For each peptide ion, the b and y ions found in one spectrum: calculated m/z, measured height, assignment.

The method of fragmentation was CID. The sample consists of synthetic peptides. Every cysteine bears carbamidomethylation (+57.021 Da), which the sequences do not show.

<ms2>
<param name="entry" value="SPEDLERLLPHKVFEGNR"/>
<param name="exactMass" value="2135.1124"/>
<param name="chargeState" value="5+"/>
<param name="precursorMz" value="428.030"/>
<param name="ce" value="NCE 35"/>
<mz>173.595 175.119 185.092 238.117 289.162 311.651 314.135 329.510 346.183 361.185 361.861 399.556 414.198 437.251 470.740 472.593 475.226 489.284 493.762 505.616 527.282 532.299 542.246 542.288 554.638 569.993 575.809 597.653 598.830 608.336 622.294 644.338 651.350 655.372 671.288 683.701 721.363 827.389 831.454 849.458 854.486 940.473 1053.557</mz>
<intensity>0.011 0.021 0.117 0.003 0.038 0.017 0.036 0.016 0.375 0.009 0.354 0.055 0.043 0.081 0.086 0.011 0.097 0.694 0.222 0.031 0.101 0.106 1.000 1.000 0.016 0.159 0.009 0.022 0.021 0.099 0.131 0.006 0.112 0.012 0.012 0.001 0.151 0.008 0.005 0.034 0.003 0.011 0.006</intensity>
<ann>"y3++" "y1" "b2" "y4++" "y2" "y5++" "b3" "y8+++" "y3" "y6++" "y9+++" "y10+++" "b7++" "y11+++" "b8++" "b12+++" "y4" "y12+++" "y8++" "b13+++" "b9++" "y13+++" "b5" "y9++" "b14+++" "y14+++" "b10++" "b15+++" "y10++" "y15+++" "y5" "b11++" "y16+++" "y11++" "b6" "y17+++" "y6" "b7" "b14++" "y7" "y14++" "b8" "b9"</ann>
</ms2>

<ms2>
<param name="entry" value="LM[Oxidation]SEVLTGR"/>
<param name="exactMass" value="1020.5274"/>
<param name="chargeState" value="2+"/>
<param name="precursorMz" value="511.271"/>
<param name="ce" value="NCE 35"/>
<mz>175.119 232.140 261.127 333.188 348.159 381.211 446.272 454.729 477.201 545.341 576.270 674.383 689.354 761.415 790.401 847.423 908.451</mz>
<intensity>0.006 0.047 0.132 0.118 0.037 0.033 0.250 0.086 0.069 0.154 0.062 0.090 0.052 1.000 0.020 0.004 0.017</intensity>
<ann>"y1" "y2" "b2" "y3" "b3" "y7++" "y4" "y8++" "b4" "y5" "b5" "y6" "b6" "y7" "b7" "b8" "y8"</ann>
</ms2>

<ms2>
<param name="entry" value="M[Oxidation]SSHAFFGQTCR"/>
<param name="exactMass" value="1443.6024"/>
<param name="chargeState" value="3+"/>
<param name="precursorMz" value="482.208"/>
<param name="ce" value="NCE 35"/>
<mz>168.078 175.119 218.602 230.086 235.075 265.605 282.632 311.142 322.107 335.150 339.139 384.677 412.673 436.197 441.184 458.211 459.166 493.729 505.213 530.203 555.737 562.259 564.256 605.775 621.277 649.291 677.271 768.346 824.340 881.361 915.414 986.451 1009.420 1110.467</mz>
<intensity>0.003 0.032 0.037 0.013 0.037 0.066 0.100 0.141 0.005 0.252 0.249 0.362 0.384 1.000 0.449 0.052 0.098 0.015 0.619 0.109 0.221 0.013 0.350 0.130 0.672 0.163 0.519 0.251 0.363 0.128 0.009 0.002 0.026 0.002</intensity>
<ann>"y2++" "y1" "y3++" "b4++" "b2" "b5++" "y4++" "y5++" "b3" "y2" "b6++" "y6++" "b7++" "y3" "b8++" "y7++" "b4" "y8++" "b9++" "b5" "b10++" "y9++" "y4" "y10++" "y5" "y11++" "b6" "y6" "b7" "b8" "y7" "y8" "b9" "b10"</ann>
</ms2>

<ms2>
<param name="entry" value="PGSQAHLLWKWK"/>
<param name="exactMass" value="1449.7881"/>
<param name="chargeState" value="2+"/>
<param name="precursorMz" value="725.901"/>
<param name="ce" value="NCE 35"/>
<mz>242.114 333.192 346.180 370.172 402.722 437.271 441.209 461.287 495.761 541.319 559.809 578.268 605.348 647.366 648.864 652.849 677.375 691.352 760.450 804.436 873.535 990.516 1010.593 1081.630 1118.611 1209.689 1296.721 1304.690 1353.743</mz>
<intensity>0.014 0.294 0.009 0.047 0.004 0.004 0.067 0.131 0.028 0.027 0.210 0.211 0.030 0.339 0.225 1.000 0.180 0.318 0.232 0.513 0.222 0.563 0.316 0.160 0.407 0.021 0.008 0.054 0.012</intensity>
<ann>"b3" "y2" "b7++" "b4" "b8++" "y6++" "b5" "y3" "b9++" "y8++" "b10++" "b6" "y9++" "y4" "y10++" "b11++" "y11++" "b7" "y5" "b8" "y6" "b9" "y7" "y8" "b10" "y9" "y10" "b11" "y11"</ann>
</ms2>

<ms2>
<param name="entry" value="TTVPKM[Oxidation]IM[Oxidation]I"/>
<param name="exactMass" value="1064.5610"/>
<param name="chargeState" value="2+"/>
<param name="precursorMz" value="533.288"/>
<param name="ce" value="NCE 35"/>
<mz>203.103 264.163 279.137 302.171 334.180 337.681 382.706 392.221 399.224 432.240 467.740 482.764 527.319 667.352 674.354 764.404 787.438 863.473 934.474 964.521</mz>
<intensity>0.053 0.011 0.074 0.074 0.020 0.009 0.063 0.019 0.050 0.390 0.441 0.093 0.069 0.017 0.010 1.000 0.087 0.154 0.061 0.003</intensity>
<ann>"b2" "b5++" "y2" "b3" "y5++" "b6++" "y6++" "y3" "b4" "y7++" "b8++" "y8++" "b5" "y5" "b6" "y6" "b7" "y7" "b8" "y8"</ann>
</ms2>

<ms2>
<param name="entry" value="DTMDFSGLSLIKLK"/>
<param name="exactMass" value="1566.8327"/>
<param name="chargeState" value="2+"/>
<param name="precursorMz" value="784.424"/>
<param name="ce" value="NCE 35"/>
<mz>260.197 348.122 388.292 436.302 463.149 479.818 501.376 553.353 610.218 610.866 614.460 654.829 676.386 697.250 701.492 711.371 726.910 754.271 814.576 867.355 871.598 954.387 958.630 1067.471 1105.698 1180.555 1220.725 1308.650 1351.765 1421.734</mz>
<intensity>0.097 0.056 0.208 0.012 0.186 0.029 0.137 0.279 0.074 0.257 0.130 0.007 0.537 0.077 0.461 0.018 0.788 0.056 0.126 0.106 0.658 0.045 1.000 0.050 0.590 0.121 0.347 0.020 0.083 0.200</intensity>
<ann>"y2" "b3" "y3" "y8++" "b4" "y9++" "y4" "y10++" "b5" "y11++" "y5" "b12++" "y12++" "b6" "y6" "b13++" "y13++" "b7" "y7" "b8" "y8" "b9" "y9" "b10" "y10" "b11" "y11" "b12" "y12" "b13"</ann>
</ms2>

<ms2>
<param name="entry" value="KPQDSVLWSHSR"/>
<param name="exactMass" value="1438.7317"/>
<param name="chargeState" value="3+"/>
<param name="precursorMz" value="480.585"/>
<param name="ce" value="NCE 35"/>
<mz>175.119 200.109 226.155 235.124 243.625 262.151 278.640 328.174 336.664 354.214 384.716 393.206 399.210 442.741 469.241 486.242 486.257 521.272 543.770 556.273 589.801 607.799 633.317 655.341 656.326 672.321 768.425 785.405 884.474 954.504 971.506 1041.536 1086.533 1214.591</mz>
<intensity>0.042 0.077 0.055 0.014 0.134 0.107 0.018 0.186 0.311 0.025 0.036 0.226 0.353 0.010 0.216 0.498 0.498 0.044 0.037 0.092 0.199 0.071 0.044 0.573 1.000 0.881 0.592 0.105 0.006 0.041 0.010 0.017 0.013 0.001</intensity>
<ann>"y1" "y3++" "b2" "b4++" "y4++" "y2" "b5++" "b6++" "y5++" "b3" "b7++" "y6++" "y3" "y7++" "b4" "y4" "y8++" "b9++" "y9++" "b5" "b10++" "y10++" "b11++" "b6" "y11++" "y5" "b7" "y6" "y7" "b8" "y8" "b9" "y9" "y10"</ann>
</ms2>

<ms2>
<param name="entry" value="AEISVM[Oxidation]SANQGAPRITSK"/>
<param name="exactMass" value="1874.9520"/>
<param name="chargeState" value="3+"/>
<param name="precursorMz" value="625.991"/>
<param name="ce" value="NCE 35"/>
<mz>201.087 234.145 302.692 314.171 335.193 351.219 386.737 401.203 415.248 448.277 479.277 500.271 536.299 571.817 615.333 647.307 688.851 701.430 714.849 734.339 738.385 771.391 781.901 805.376 821.914 829.489 902.965 919.419 957.548 1047.478 1071.591 1104.499 1142.628 1175.536 1229.660</mz>
<intensity>0.070 0.001 0.001 0.058 0.003 0.032 0.046 0.035 0.023 0.002 0.019 0.035 0.060 0.073 0.168 0.024 0.646 0.011 0.003 0.013 0.231 0.006 1.000 0.010 0.006 0.027 0.006 0.003 0.001 0.006 0.002 0.009 0.001 0.007 0.001</intensity>
<ann>"b2" "y2" "y5++" "b3" "y3" "y6++" "y7++" "b4" "y8++" "y4" "y9++" "b5" "y10++" "y11++" "y12++" "b6" "y13++" "y6" "b14++" "b7" "y14++" "b15++" "y15++" "b8" "b16++" "y8" "y17++" "b9" "y9" "b10" "y10" "b11" "y11" "b12" "y12"</ann>
</ms2>

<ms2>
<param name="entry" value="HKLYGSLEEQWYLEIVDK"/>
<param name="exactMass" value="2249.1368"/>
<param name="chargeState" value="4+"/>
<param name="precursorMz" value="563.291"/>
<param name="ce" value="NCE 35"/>
<mz>181.108 181.441 190.126 200.448 262.140 266.161 267.154 300.169 302.171 310.168 353.182 358.713 361.208 379.245 395.868 400.227 440.245 457.895 474.292 512.249 529.269 533.284 542.309 549.944 593.299 597.314 599.330 603.335 630.653 661.835 663.675 686.338 686.362 716.419 726.356 767.870 799.446 824.412 826.414 879.482 888.933 928.489 936.457 945.475 1052.523 1057.046 1065.562</mz>
<intensity>0.013 0.013 0.004 0.052 0.103 0.016 0.018 0.022 0.040 0.025 0.032 0.104 0.124 0.034 0.059 0.078 0.299 0.418 0.197 0.277 0.177 0.190 0.192 0.374 0.862 0.040 0.094 0.332 0.095 0.080 0.253 1.000 1.000 0.604 0.119 0.325 0.024 0.112 0.025 0.285 0.133 0.039 0.018 0.097 0.004 0.001 0.039</intensity>
<ann>"y3++" "b4+++" "b3++" "b5+++" "y2" "b2" "b7+++" "b5++" "y5++" "b8+++" "b9+++" "y6++" "y3" "b3" "b10+++" "b7++" "y7++" "b11+++" "y4" "b12+++" "b9++" "y8++" "b4" "b13+++" "b10++" "y9++" "b5" "y5" "b15+++" "y10++" "b16+++" "b11++" "b6" "y6" "y11++" "b12++" "b7" "b13++" "y13++" "y7" "b14++" "b8" "y15++" "b15++" "b17++" "y17++" "y8"</ann>
</ms2>

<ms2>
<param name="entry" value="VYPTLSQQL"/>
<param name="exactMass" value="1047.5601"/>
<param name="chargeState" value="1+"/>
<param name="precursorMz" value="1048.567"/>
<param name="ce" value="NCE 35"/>
<mz>360.192 388.219 461.239 475.251 574.324 588.335 661.356 689.383 786.436 789.414 917.473 949.499</mz>
<intensity>0.003 0.020 0.006 0.045 0.059 0.045 0.043 0.008 1.000 0.129 0.279 0.015</intensity>
<ann>"b3" "y3" "b4" "y4" "b5" "y5" "b6" "y6" "y7" "b7" "b8" "y8"</ann>
</ms2>

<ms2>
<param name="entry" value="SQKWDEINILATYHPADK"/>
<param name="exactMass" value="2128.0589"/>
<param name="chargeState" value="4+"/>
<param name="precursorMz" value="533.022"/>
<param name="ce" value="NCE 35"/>
<mz>189.768 215.618 216.098 244.122 262.140 265.640 284.148 301.484 323.153 333.177 339.178 344.193 365.680 376.873 387.674 414.887 416.203 430.230 444.217 451.722 495.596 501.238 508.264 557.780 564.806 567.286 567.289 595.965 614.322 621.828 623.316 638.663 645.299 649.841 678.370 700.364 730.352 742.891 774.342 800.404 831.400 850.426 887.426 893.444 898.952 902.437 934.471 991.984 1001.469 1015.521 1114.553</mz>
<intensity>0.003 0.009 0.042 0.010 0.010 0.006 0.011 0.012 0.035 0.013 0.018 0.039 0.037 0.026 0.070 0.088 0.106 0.225 0.180 0.498 0.056 0.224 0.866 0.119 0.180 0.040 0.040 0.036 0.116 1.000 0.243 0.271 0.042 0.056 0.110 0.032 0.034 0.046 0.182 0.020 0.041 0.009 0.072 0.004 0.002 0.034 0.002 0.001 0.064 0.020 0.017</intensity>
<ann>"y5+++" "y4++" "b2" "y6+++" "y2" "b4++" "y5++" "y8+++" "b5++" "y3" "y9+++" "b3" "y6++" "y10+++" "b6++" "y11+++" "y7++" "y4" "b7++" "y8++" "y13+++" "b8++" "y9++" "b9++" "y10++" "b14+++" "y5" "y15+++" "b10++" "y11++" "b16+++" "y16+++" "b5" "b11++" "y12++" "b12++" "y6" "y13++" "b6" "y14++" "y7" "b14++" "b7" "y15++" "b15++" "y8" "b16++" "b17++" "b8" "y9" "b9"</ann>
</ms2>